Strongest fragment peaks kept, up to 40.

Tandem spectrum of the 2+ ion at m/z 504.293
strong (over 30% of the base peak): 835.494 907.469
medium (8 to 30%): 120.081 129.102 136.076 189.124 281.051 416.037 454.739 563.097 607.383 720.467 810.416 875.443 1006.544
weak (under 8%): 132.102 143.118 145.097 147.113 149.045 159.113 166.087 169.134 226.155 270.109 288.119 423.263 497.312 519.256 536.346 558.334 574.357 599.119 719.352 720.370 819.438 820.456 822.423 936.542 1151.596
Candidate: ATDLALYIK, probability 99%
Mods: none
Formula: C47H78N10O14
Theoretical neutral mass: 1006.5699 Da
Explained intensity: 29%
Bond coverage: 7 of 8
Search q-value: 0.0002
Protein: cGMP-specific 3',5'-cyclic phosphodiesterase (PDE5A, O76074)
Organism: Homo sapiens
Stretches of unproven order: Y7-I8
Identified fragments: y1 at 147.113, y3 at 423.263, y4 at 536.346, y5 at 607.383, y6 at 720.467, y7 at 835.494, y8 at 936.542, b3 at 288.119, y1-H2O at 129.102, b3-H2O at 270.109, a2 at 145.097, imm Y at 136.076
Looks chimeric with: VPKYWGSGL [z=2] - y1 at 132.102, y2 at 189.124, y5 at 519.256, y7 at 810.416, b8 at 875.443, y8 at 907.469

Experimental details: Source species: Homo sapiens. Sample details: material: primary tumor tissue (colon); clinical group: gastrointestinal stromal tumor; extract: HLA class I peptides (W6/32 immunoprecipitation). Digestion enzyme: none used. Analysis was carried out on Orbitrap Ascend.